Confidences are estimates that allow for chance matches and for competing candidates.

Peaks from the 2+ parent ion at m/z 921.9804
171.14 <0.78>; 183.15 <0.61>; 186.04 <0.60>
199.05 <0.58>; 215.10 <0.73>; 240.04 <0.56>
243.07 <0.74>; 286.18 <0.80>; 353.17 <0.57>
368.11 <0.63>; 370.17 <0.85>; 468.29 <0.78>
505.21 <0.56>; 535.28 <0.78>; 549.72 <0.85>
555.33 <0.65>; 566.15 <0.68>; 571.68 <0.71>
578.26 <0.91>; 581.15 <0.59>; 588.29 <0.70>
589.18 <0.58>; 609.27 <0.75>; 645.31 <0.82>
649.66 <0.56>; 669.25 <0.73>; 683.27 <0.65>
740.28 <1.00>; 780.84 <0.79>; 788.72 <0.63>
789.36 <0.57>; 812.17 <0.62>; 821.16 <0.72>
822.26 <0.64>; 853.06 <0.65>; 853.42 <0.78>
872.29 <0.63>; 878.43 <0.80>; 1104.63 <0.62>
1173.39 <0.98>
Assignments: -
Sequence: QRASQLSLGNIFYSMK (low)
Observed mass: 1841.946 Da

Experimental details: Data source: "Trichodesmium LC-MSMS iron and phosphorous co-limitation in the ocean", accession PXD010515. The sample is from Trichodesmium erythraeum IMS101. Conditions of this sample: strain: IMS101. Digest: trypsin. Instrument = Orbitrap Fusion. Fragment masses are of low resolution, good to about 0.5 m/z.